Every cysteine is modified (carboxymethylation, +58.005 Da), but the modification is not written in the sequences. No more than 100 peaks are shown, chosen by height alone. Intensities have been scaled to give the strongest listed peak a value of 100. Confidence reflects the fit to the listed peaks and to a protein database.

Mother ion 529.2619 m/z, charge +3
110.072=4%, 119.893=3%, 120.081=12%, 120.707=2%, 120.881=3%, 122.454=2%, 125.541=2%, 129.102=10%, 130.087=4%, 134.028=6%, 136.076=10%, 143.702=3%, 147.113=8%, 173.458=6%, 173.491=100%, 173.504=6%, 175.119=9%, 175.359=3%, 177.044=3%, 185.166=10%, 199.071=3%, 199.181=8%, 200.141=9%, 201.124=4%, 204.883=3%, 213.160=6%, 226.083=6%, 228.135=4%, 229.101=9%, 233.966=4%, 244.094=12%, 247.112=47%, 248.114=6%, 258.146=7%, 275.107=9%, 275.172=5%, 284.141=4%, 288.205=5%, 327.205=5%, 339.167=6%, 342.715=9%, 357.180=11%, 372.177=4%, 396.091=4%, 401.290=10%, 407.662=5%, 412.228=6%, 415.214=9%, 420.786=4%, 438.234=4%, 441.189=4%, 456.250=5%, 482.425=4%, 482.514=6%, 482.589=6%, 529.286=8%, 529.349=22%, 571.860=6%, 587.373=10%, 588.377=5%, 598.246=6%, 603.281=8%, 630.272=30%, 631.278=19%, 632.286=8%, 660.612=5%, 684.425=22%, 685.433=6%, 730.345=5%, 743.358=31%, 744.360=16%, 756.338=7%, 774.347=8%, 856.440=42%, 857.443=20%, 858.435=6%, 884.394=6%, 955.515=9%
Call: CLENLVIICGHQK
Est. probability: 99%
Modified residues: only the fixed ones | Calculated mass: 1584.7640 Da | Precursor error: -0.1 ppm | Bonds covered: 8 of 12 | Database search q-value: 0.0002 | Protein match: Rho GTPase-activating protein 29 (ARHGAP29, Q52LW3) | Location: 649-661 | Taxon: Homo sapiens | Order not shown by the fragments: C1-L2, E3-L5, C9-G10
Ion assignments: 247.112 = a2, 856.440 = y7, 743.358 = y6, 630.272 = y5, 857.443 = y7+i, 631.278 = y5+i, 744.360 = y6+i, 357.180 = internal LEN, 129.102 = y1-H2O, 955.515 = y8, 275.107 = b2, 632.286 = y5+2i, 147.113 = y1, 258.146 = y2-NH3, 134.028 = a1, 412.228 = y3, 339.167 = internal LEN-H2O, 248.114 = a2+i, 456.250 = internal ENLV, 275.172 = y2, 327.205 = internal NLV, 730.345 = b6, 130.087 = y1-NH3, 110.072 = Imm-H, 372.177 = y6^2
Looks chimeric with: EFRPEDQPWLLR (3+), giving 175.119 = y1, 288.205 = y2, 401.290 = y3, 587.373 = y4, 684.425 = y5, 774.347 = b6

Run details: organism=Homo sapiens. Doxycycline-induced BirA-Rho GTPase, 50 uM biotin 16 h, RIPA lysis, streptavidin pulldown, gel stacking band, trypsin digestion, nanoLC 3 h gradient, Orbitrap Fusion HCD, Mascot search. Sample details: material: immortalized podocytes, streptavidin pulldown; treatment: BioID bait Rac1; genotype: wild type. The digestion used trypsin. Mass spectrometer used: Orbitrap Fusion.